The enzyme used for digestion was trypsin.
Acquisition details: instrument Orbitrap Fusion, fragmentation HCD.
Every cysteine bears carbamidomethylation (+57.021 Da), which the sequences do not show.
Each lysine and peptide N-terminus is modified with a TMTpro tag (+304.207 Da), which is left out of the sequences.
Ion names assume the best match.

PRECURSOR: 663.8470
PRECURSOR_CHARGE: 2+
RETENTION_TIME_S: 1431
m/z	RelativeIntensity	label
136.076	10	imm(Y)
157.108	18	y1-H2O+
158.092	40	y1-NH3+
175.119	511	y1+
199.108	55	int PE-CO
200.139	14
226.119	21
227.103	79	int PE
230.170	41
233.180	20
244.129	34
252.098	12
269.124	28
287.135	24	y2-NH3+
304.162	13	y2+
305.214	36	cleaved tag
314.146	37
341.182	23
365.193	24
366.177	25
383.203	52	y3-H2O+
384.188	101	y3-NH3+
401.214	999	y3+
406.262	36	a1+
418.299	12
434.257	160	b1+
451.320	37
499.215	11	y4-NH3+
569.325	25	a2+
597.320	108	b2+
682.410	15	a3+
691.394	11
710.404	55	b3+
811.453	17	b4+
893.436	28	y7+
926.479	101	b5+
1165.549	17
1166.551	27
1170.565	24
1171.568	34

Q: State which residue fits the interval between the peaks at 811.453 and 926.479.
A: The step is 115.026; aspartate (D) has residue mass 115.027 and matches it.

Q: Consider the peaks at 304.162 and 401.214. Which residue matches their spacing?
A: The peaks are 97.052 apart, matching proline (P) with residue mass 97.053.

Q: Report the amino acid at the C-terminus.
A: R, arginine.

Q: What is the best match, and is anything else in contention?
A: EYITDPER (almost certain)

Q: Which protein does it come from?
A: Deoxyhypusine hydroxylase (Dohh, Q5PPJ4), residues 261 to 268; number of other genes with the same peptide: 1.

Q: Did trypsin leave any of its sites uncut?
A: Count: 0.

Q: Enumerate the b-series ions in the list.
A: b1, b2, b3, b4 and b5.

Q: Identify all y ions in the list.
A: y1, y2, y3 and y7.